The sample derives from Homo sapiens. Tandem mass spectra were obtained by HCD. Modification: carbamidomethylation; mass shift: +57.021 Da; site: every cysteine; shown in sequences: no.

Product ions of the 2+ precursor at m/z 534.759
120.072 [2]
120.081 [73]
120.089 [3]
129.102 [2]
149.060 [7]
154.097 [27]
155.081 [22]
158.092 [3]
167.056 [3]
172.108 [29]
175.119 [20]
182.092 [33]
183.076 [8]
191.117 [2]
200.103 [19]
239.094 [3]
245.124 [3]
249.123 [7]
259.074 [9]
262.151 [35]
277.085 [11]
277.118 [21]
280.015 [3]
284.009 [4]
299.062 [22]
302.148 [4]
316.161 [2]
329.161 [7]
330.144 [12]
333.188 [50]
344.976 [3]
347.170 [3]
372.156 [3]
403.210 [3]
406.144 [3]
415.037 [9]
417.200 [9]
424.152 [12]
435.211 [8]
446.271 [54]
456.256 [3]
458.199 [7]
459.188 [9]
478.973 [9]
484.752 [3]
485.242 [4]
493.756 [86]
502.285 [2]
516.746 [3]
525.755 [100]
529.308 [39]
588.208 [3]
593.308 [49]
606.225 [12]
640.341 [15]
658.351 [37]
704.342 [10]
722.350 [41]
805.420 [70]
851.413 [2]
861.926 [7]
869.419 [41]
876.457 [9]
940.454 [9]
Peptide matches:
1) QAFEM(ox)LASR 99%
Mods: oxidation on M5 | Chemical formula: C45H73N13O15S | Theoretical neutral mass: 1067.5070 Da | Intensity explained: 77% | Backbone bonds with an ion: 8 of 8 | Protein's organism: Homo sapiens | Order not fixed by the main ion series: none
Peak assignments: y1 +R 175.119; y2 +S 262.151; y3 +A 333.188; y4 +L 446.271; y5 +M(ox) 593.308; y6 +E 722.350; y7 +F 869.419; y7²⁺ 435.211; y8 +A 940.454; b2 +QA 200.103; b3 +F 347.170; y1-NH3 158.092; y2-NH3 245.124; y3-NH3 316.161; y5-CH4SO 529.308; y6-CH4SO 658.351; y6-H2O 704.342; y7-CH4SO 805.420; y7-H2O 851.413; y7-CH4SO²⁺ 403.210; y8-CH4SO 876.457; b2-H2O 182.092; b2-NH3 183.076; b3-H2O 329.161; b3-NH3 330.144; b4-H2O 458.199; b4-NH3 459.188; b5-NH3 606.225; a2 172.108; precursor-H2O²⁺ 525.755; internal FE-CO 249.123; internal EM(ox)-H2O 259.074; internal EM(ox) 277.085; internal FE 277.118; internal FEM(ox)-H2O 406.144; internal FEM(ox) 424.152; immonium F 120.081